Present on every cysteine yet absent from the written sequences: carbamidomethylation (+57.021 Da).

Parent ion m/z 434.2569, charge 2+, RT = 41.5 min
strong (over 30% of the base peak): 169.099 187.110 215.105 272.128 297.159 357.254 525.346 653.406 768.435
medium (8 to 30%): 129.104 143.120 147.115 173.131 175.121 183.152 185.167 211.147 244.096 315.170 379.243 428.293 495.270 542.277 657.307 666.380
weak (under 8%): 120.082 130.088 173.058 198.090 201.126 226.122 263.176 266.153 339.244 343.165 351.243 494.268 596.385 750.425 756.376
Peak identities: 147.115: y1 +K | 357.254: y3 +PI | 428.293: y4 +A | 525.346: y5 +P | 263.176: y5^2 | 596.385: y6 +A | 653.406: y7 +G | 768.435: y8 +D | 215.105: b2 +VD | 272.128: b3 +G | 343.165: b4 +A | 129.104: y1-H2O | 130.088: y1-NH3 | 339.244: y3-H2O | 750.425: y8-H2O | 187.110: a2 | 315.170: a4 | 169.099: int. AP | 173.058: int. DG | 183.152: int. PI-CO | 211.147: int. PI | 226.122: int. GAP | 244.096: int. DGA | 266.153: int. PAP | 297.159: int. GAPA
Plausible peptides:
1. VDGAPAPIK (prob. 99%)
PTMs: none
Precursor mass error: +15.1 ppm
Share of listed intensity explained: 81%
Bond coverage: 7 of 8
Taxon: Carnobacterium maltaromaticum
Observed mass: 866.499 Da
Order not shown by the fragments: P7-I8

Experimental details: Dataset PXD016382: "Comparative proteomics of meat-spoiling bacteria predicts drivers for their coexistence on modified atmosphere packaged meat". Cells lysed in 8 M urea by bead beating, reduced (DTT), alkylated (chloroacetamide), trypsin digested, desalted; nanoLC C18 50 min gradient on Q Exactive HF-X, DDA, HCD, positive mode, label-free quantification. The sample: material: bacterial cells; medium: meat simulation medium; time: exponential growth phase. The proteins had been digested by trypsin. MS instrument: Q Exactive HF-X | fragmentation: HCD.